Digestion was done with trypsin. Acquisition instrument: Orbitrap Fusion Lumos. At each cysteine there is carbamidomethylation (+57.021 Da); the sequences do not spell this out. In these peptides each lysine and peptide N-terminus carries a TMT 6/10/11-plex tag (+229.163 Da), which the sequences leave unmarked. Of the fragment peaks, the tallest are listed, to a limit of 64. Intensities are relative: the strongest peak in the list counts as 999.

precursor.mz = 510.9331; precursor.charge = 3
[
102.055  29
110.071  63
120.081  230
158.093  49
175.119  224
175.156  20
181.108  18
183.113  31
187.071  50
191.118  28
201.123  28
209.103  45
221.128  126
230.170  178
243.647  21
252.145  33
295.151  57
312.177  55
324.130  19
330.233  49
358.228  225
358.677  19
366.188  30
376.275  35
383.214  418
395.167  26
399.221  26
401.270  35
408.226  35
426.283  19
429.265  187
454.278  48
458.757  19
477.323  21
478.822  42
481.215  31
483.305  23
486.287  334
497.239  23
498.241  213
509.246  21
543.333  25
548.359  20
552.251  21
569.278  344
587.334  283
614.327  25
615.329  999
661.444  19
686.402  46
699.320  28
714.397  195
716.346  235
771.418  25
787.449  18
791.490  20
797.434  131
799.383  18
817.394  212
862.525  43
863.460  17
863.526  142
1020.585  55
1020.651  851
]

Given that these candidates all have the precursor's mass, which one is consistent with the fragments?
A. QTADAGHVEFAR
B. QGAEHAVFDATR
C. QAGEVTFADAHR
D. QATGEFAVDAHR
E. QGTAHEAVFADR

Pick C, QAGEVTFADAHR. The counts of b and y ions that match are 2 for A, 4 for B, 13 for C, 8 for D and 3 for E.

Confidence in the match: 99%
Ions assigned: 175.119: y1; 312.177: y2; 383.214: y3; 498.241: y4; 569.278: y5; 716.346: y6; 358.677: y6++; 817.394: y7; 358.228: b1; 429.265: b2; 486.287: b3; 615.329: b4; 714.397: b5; 158.093: y1-NH3; 295.151: y2-NH3; 366.188: y3-NH3; 481.215: y4-NH3; 552.251: y5-NH3; 699.320: y6-NH3; 799.383: y7-H2O; 797.434: b6-H2O; 330.233: a1; 401.270: a2; 587.334: a4; 686.402: a5; 181.108: int. AH-CO; 183.113: int. VT-H2O; 187.071: int. GE; 201.123: int. VT; 209.103: int. AH; 324.130: int. DAH; 395.167: int. ADAH; 102.055: immonium E; 110.071: immonium H; 120.081: immonium F; 230.170: tag ion